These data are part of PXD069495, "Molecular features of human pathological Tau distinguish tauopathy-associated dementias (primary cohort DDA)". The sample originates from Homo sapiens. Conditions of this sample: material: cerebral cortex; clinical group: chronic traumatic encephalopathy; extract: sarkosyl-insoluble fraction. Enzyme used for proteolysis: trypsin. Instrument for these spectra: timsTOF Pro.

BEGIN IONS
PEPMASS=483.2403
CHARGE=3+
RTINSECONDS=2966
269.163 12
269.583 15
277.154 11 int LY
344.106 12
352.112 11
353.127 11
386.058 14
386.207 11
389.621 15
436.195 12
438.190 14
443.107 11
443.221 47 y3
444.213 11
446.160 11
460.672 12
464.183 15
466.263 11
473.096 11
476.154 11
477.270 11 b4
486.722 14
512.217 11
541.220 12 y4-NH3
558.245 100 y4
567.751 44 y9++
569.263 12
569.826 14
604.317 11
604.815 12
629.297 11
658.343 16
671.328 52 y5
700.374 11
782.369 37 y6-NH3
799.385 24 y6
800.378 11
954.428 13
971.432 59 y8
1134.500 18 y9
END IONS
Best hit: LSLYGDQIDMHR (99%)
Elemental formula: C62H98N18O20S
Mass error: +4.5 ppm
Matched intensity: 54%
Observed mass: 1446.699 Da
Order not fixed by the main ion series: L1-L3, G5-D6, M10-R12